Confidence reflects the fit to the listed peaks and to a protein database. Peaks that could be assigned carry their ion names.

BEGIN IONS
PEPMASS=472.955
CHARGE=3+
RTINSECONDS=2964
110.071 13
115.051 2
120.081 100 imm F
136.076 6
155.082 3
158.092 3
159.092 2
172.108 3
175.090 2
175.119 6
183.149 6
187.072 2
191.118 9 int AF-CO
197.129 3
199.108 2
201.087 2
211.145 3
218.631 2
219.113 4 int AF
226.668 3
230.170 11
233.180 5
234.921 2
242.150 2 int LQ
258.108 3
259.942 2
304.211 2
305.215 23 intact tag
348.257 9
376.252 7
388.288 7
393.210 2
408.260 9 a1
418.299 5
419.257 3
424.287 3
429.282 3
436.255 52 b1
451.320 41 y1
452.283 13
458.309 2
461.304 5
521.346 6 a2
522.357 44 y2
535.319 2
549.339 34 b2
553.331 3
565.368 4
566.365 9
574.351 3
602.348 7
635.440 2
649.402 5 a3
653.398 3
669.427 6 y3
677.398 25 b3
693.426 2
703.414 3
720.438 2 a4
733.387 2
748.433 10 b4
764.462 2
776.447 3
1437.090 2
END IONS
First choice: (tmtpro)-MLQAFAK(tmtpro)
Match confidence: almost certain
PTMs: a TMTpro tag on the N-terminus and a TMTpro tag on K7 | Elemental formula: C53[13C]14H111N11[15N]4O15S | Matched intensity: 66% | Bond coverage: 6 of 6 | From protein: Peroxisomal carnitine O-octanoyltransferase (CROT, Q9UKG9) | Residues: 483-489 | Precursor neutral mass: 1415.843 Da | Residues whose order the peaks leave open: none

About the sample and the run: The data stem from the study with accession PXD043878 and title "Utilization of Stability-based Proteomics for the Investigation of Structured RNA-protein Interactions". Sample organism: Homo sapiens. The sample: strain: LNCaP; material: nuclear lysate. Enzyme: trypsin. These are HCD spectra acquired on Orbitrap Exploris 480.